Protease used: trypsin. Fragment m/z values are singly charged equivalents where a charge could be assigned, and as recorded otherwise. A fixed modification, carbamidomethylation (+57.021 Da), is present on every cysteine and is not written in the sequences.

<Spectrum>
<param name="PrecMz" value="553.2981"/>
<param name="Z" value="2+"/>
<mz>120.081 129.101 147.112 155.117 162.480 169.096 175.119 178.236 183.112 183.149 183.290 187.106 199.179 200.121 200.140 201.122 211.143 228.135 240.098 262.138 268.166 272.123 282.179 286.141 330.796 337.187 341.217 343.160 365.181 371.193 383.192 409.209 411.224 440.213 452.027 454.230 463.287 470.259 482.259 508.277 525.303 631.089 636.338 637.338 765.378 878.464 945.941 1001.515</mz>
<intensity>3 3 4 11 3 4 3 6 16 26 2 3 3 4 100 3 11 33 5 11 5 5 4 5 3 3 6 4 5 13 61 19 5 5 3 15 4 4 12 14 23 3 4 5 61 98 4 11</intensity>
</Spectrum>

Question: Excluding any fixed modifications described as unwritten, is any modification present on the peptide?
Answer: Yes. What should be reported: deamidation on N8.

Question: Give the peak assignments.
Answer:
- 147.112: y_1 +K
- 262.138: y_2 +N[Deamidated]
- 409.209: y_3 +F
- 508.277: y_4 +V
- 636.338: y_5 +Q
- 765.378: y_6 +E
- 383.192: y_6++
- 878.464: y_7 +I
- 228.135: b_2 +NL
- 341.217: b_3 +I
- 470.259: b_4 +E
- 129.101: y_1-H2O
- 200.140: a_2
- 371.193: int. IEQ
- 120.081: imm(F)

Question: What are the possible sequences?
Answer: NLIEQVFN[Deamidated]K, 99%

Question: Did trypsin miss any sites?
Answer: There are none.

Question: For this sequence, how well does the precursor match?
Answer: The deviation from the calculated m/z of 553.2980 is +0.1 ppm.

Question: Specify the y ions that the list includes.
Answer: y1, y2, y3, y4, y5, y6 and y7.

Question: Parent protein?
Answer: 97 kDa heat shock protein isoform X1 (LOC118263319, A0A9R0E939, Spodoptera frugiperda), residues 355 to 363 (other genes whose proteins hold it: 3).